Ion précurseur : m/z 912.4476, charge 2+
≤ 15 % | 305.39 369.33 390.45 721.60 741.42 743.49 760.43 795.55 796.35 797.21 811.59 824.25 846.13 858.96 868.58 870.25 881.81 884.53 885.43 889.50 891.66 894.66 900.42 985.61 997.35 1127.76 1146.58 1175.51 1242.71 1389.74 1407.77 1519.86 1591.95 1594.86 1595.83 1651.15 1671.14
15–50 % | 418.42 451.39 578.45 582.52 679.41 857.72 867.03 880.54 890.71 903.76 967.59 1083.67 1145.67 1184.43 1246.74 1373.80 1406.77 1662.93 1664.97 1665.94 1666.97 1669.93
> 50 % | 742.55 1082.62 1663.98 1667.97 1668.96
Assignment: (tmtpro)-LC(cam)TC(cam)QDC(cam)MK(tmtpro) - 0.99
PTMs: a TMTpro tag on the N-terminus, carbamidomethylation on C2, carbamidomethylation on C4, carbamidomethylation on C7 and a TMTpro tag on K9
Elemental formula: C61[13C]14H128N16[15N]4O23S4
Precursor error: +6.1 ppm
Bond coverage: 8 of 8
Protein match: Putative E3 ubiquitin-protein ligase UBR7 (UBR7, Q8N806)
Position in protein: 313-321
Protein's organism: Homo sapiens
Precursor neutral mass: 1822.881 Da
Residues whose order the peaks leave open: none
Fragment assignments: y1 at 451.39 | y2 at 582.52 | y3 at 742.55 | y4 at 857.72 | y5 at 985.61 | y6 at 1145.67 | y7 at 1246.74 | y8 at 1406.77 | b1 at 418.42 | b2 at 578.45 | b3 at 679.41 | b5 at 967.59 | b6 at 1082.62 | b7 at 1242.71 | b8 at 1373.80 | y8-NH3 at 1389.74 | a1 at 390.45 | a4 at 811.59 | precursor-H2O(2+) at 903.76 | y3+i at 743.49 | b6+i at 1083.67 | y6+i at 1146.58 | y8+i at 1407.77

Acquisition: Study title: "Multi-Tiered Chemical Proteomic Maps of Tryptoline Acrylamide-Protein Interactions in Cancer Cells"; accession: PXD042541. Organism: Homo sapiens. Sample details: strain: Ramos; material: cells. The protein sample was treated with trypsin for digestion. Fragmentation mode: CID. Fragment masses are of low resolution, good to about 0.5 m/z.